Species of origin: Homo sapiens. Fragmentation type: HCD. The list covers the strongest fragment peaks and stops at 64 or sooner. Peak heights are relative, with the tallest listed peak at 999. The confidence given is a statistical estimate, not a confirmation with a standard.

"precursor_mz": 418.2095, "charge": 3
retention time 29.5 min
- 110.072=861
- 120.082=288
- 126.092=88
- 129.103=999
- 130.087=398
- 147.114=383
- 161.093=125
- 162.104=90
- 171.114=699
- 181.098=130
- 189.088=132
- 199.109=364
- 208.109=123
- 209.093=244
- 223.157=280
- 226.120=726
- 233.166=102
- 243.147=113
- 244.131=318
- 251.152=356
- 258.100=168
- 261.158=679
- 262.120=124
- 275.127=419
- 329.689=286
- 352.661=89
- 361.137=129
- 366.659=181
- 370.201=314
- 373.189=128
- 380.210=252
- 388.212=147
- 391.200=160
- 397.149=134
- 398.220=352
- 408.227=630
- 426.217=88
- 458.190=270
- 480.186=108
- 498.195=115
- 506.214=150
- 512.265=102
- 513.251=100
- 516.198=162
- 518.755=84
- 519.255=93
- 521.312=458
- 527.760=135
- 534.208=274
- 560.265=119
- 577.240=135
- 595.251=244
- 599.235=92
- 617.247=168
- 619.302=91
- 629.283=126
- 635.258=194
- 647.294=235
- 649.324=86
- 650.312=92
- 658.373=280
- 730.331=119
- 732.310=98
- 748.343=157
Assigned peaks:
y(1) +K: 147.114
y(2) +N: 261.158
y(3) +F: 408.227
y(4) +I: 521.312
y(5) +H: 658.373
y(5)^2+: 329.689
y(6)^2+ +H: 398.220
y(9)^2+ +SGD: 527.760
b(2) +PT: 199.109
b(5) +SGD: 458.190
b(6) +H: 595.251
b(7) +H: 732.310
b(7)^2+: 366.659
y(1)-H2O: 129.103
y(1)-NH3: 130.087
y(2)-H2O: 243.147
y(2)-NH3: 244.131
y(3)-NH3: 391.200
y(9)-H2O^2+: 518.755
b(2)-H2O: 181.098
b(6)-H2O: 577.240
a(2): 171.114
int TS-CO: 161.093
int TS: 189.088
int HI-CO: 223.157
int HI: 251.152
int FN: 262.120
int HH: 275.127
int TSGD: 361.137
int HHI: 388.212
int SGDH: 397.149
int HIFN: 512.265
H immonium: 110.072
F immonium: 120.082
y(9)-H2O^2+ isotope: 519.255
Best match: PTSGDHHIFNK (prob. 99%)
Mods: none
Molecular formula: C55H81N17O17
Calculated monoisotopic mass: 1251.5996 Da
Error: +5.6 ppm
Share of listed intensity explained: 69%
From protein: Serine-rich coiled-coil domain-containing protein 1 (CCSER1, Q9C0I3)
Protein positions: 420-430
Neutral mass: 1251.607 Da
Residues whose order the peaks leave open: P1-T2, S3-D5